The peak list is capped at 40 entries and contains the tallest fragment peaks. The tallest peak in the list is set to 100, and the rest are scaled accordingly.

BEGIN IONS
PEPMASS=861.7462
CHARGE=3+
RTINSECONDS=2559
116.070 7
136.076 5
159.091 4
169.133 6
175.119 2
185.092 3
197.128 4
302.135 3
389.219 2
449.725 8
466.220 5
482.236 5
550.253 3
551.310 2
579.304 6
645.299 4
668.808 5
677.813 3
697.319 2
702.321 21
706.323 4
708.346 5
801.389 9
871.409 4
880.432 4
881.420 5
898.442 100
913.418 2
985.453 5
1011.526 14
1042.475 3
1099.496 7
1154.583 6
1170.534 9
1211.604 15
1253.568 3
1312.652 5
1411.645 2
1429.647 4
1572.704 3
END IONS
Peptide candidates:
- WAAHIEYNGGATTGE(me)LPVGYYGSR 0.90
PTMs: methylation on E15
Formula: C117H167N31O36
Theoretical neutral mass: 2582.2190 Da
Precursor error: -0.9 ppm
Share of listed intensity explained: 93%
Bond coverage: 18 of 23
Measured neutral mass: 2582.217 Da
Peaks accounted for: 136.076 -> imm(Y), 159.091 -> imm(W), 169.133 -> PV-CO internal, 175.119 -> y1, 197.128 -> PV internal, 302.135 -> TGE(me) internal, 449.725 -> y8²⁺, 466.220 -> b4, 482.236 -> y4, 550.253 -> b10²⁺, 551.310 -> a5, 579.304 -> b5, 645.299 -> y5, 677.813 -> b13-H2O²⁺, 702.321 -> y6, 706.323 -> b14-H2O²⁺, 708.346 -> b6, 801.389 -> y7, 871.409 -> b7, 880.432 -> y8-H2O, 881.420 -> y8-NH3, 898.442 -> y8, 985.453 -> b8, 1011.526 -> y9, 1042.475 -> b9, 1099.496 -> b10, 1154.583 -> y10, 1170.534 -> b11, 1211.604 -> y11, 1253.568 -> b12-H2O, 1312.652 -> y12, 1411.645 -> b14-H2O, 1429.647 -> b14, 1572.704 -> b15

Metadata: The sample was sourced from Prevotella intermedia ATCC 25611 = DSM 20706. Conditions of this sample: strain: ATCC 25611. The digest was prepared with trypsin. Run on Orbitrap Fusion Lumos.